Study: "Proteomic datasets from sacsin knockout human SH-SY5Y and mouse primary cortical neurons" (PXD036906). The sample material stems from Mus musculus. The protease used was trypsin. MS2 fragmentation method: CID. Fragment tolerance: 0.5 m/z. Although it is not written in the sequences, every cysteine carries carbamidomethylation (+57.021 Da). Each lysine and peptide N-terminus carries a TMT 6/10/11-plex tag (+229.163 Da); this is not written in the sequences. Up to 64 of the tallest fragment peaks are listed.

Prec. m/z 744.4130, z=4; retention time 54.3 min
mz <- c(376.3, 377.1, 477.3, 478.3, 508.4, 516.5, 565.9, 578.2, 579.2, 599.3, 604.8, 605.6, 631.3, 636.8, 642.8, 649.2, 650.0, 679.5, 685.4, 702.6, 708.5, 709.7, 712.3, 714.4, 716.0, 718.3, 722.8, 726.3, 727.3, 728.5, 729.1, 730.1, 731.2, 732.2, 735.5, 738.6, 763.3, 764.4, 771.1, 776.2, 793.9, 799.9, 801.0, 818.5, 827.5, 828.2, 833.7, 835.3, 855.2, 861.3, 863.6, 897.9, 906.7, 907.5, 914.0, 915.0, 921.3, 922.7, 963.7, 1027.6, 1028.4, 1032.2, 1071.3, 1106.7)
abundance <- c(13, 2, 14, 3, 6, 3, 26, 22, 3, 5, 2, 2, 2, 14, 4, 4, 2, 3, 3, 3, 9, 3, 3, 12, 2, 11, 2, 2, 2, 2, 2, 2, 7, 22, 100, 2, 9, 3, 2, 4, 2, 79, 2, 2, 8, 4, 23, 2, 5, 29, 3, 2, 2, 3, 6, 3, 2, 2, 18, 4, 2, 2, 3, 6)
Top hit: SDILKDPPSEANSIQSANATTK (confidence 99%)
Mods: only the fixed ones; Chemical formula: C119[13C]12H219N30[15N]3O44; Explained intensity: 24%; Organism: Mus musculus; Order taken from the database: S1-D6, P7-E10, A11-I14, S16-A17
What each peak is: 376.3 y(1); 477.3 y(2); 578.2 y(3); 649.2 y(4); 763.3 y(5); 718.3 y(12)++; 565.9 b(6)++; 963.7 b(14)++; 1027.6 b(15)++; 377.1 y(1) 13C; 478.3 y(2) 13C; 579.2 y(3) 13C; 650.0 y(4) 13C; 764.4 y(5) 13C